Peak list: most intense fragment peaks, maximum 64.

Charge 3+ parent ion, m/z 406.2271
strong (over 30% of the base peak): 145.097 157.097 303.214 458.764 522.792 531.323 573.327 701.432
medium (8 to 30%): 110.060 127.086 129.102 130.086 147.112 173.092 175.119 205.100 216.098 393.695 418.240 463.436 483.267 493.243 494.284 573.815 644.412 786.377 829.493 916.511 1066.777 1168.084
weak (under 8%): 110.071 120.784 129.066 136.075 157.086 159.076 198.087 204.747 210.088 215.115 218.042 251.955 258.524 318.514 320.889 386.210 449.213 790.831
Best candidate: ATGASQGLLDRK, secure
Share of listed intensity explained: 66%
Bond coverage: 11 of 11
Protein: Syndecan-1 (SDC1, P18827)
Location: 239-250
Species: Homo sapiens
Labelled peaks:
  129.066 GA internal
  129.102 y1-H2O
  130.086 y1-NH3
  145.097 a2
  147.112 y1
  159.076 TG internal
  173.092 b2
  198.087 SQ-H2O internal
  216.098 SQ internal
  303.214 y2
  418.240 y3
  458.764 y8²⁺
  494.284 y9²⁺
  522.792 y10²⁺
  531.323 y4
  573.327 y11²⁺
  644.412 y5
  701.432 y6
  829.493 y7
  916.511 y8

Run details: The sample is from Homo sapiens. Peptide fragmentation: HCD.